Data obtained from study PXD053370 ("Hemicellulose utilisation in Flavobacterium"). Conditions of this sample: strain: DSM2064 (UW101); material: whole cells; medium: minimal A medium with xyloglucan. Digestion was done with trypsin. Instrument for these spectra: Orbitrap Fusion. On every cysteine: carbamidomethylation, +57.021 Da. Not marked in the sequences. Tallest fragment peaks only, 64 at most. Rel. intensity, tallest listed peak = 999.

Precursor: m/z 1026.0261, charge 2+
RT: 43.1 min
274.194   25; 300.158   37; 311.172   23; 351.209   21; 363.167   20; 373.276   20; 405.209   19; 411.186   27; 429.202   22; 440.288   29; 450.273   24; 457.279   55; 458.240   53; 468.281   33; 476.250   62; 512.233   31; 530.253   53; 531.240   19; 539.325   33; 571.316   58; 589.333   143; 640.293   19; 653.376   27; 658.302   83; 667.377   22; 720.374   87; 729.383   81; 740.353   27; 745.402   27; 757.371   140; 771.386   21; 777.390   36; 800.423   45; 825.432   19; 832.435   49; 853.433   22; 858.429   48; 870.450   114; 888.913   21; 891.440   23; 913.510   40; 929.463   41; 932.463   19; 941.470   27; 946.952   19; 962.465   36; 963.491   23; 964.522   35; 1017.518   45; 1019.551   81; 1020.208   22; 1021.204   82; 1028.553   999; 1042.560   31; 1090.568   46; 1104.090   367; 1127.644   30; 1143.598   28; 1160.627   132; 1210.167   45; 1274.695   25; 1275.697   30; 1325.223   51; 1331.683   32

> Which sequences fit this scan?
GIFSALMGNAGTVSQEDLLK
Probability correct: 99%

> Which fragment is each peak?
589.333 -> b6 | 1160.627 -> y11 | 720.374 -> b7 | 476.250 -> b5 | 571.316 -> b6-H2O | 458.240 -> b5-H2O | 832.435 -> y7 | 858.429 -> y17-H2O^2+ | 1017.518 -> parent-NH3^2+ | 913.510 -> y8-H2O | 777.390 -> b8 | 962.465 -> b10 | 1331.683 -> y13 | 1143.598 -> y11-NH3 | 745.402 -> y6 | 891.440 -> b9 | 373.276 -> y3 | 405.209 -> b4 | 932.463 -> y18-NH3^2+

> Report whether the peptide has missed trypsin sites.
It has none.

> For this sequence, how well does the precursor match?
Computed m/z 1026.0275, giving -1.4 ppm error.

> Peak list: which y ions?
y3, y6, y7, y11 and y13.

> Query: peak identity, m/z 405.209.
Ion: b4. m/z: 405.209. Corresponds to the first 4 residues (GIFS), charge 1+.